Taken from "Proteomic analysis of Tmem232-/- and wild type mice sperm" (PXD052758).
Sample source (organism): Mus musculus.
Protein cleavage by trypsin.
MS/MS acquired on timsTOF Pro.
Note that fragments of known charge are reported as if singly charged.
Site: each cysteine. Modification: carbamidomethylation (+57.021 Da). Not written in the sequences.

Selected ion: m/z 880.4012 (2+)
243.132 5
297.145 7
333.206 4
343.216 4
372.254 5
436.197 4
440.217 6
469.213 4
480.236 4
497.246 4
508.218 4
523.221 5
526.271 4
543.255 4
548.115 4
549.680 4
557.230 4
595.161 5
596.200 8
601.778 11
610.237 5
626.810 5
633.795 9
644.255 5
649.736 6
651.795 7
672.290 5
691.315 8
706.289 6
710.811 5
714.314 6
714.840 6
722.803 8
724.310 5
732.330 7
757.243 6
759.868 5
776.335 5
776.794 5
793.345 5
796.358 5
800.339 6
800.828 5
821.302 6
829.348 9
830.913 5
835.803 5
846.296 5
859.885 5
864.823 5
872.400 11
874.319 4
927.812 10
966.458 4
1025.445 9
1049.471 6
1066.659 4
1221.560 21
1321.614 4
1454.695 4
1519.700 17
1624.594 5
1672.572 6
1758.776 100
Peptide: (pyro)-QNLEAPVMTDKDCQK 60%
Neutral mass: 1758.788 Da
Peaks accounted for: 776.34 y6-NH3 | 793.35 y6 | 1025.45 y8 | 1221.56 y10